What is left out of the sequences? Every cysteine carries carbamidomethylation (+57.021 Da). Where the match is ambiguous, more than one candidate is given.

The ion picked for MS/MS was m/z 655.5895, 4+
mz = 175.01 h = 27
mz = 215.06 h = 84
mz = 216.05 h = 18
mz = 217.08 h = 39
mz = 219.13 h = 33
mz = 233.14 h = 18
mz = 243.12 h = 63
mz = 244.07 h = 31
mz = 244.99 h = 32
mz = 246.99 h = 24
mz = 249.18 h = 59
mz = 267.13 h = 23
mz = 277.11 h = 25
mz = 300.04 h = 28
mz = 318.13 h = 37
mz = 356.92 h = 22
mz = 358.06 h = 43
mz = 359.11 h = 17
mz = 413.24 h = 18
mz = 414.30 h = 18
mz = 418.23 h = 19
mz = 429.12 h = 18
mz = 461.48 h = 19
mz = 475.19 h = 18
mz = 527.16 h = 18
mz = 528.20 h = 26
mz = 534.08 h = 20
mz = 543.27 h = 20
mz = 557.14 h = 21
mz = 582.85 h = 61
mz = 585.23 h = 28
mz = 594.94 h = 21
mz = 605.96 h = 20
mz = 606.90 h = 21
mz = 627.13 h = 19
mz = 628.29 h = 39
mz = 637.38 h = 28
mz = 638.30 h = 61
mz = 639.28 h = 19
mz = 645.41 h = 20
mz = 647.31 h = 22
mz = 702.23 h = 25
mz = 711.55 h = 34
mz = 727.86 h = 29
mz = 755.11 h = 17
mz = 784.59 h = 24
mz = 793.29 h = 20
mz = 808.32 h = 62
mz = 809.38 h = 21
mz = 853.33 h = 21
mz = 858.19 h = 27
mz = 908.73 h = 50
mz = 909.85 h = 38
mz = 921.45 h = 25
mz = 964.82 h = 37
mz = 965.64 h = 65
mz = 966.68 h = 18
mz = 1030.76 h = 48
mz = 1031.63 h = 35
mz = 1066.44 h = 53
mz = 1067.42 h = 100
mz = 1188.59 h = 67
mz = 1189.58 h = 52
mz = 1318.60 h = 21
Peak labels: y1 = 175.01, a2 = 215.06, b2 = 243.12, b3 = 358.06, y3 = 418.23, y7++ = 461.48, y10++ = 594.94, y5 = 645.41, y12++ = 727.86, y13++ = 784.59, y20+++ = 793.29, y6 = 808.32, y6 M+1 = 809.38, y14++ = 858.19, y15++ = 908.73, y7 = 921.45, y16++ = 964.82, y17++ = 1030.76, y18++ = 1066.44, y10 = 1188.59, y10 M+1 = 1189.58
Peptide: IEDMAMLTFLHEPAVLYNLKDR - confident, 99%
Mods: none
Molecular formula: C118H187N29O34S2
Matched intensity: 39%
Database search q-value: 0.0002
From protein: Myosin-7 (MYH7, P12883)
Species: Homo sapiens
Neutral mass: 2618.329 Da

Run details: The biological material was derived from Homo sapiens. Sample conditions: material: skeletal muscle biopsy; clinical group: healthy (no neuromuscular disorder); extract: whole tissue protein lysate, tryptic digest. Protein cleavage by trypsin. Measured on Orbitrap Fusion Lumos (HCD). Fragment m/z values are accurate only to about 0.5.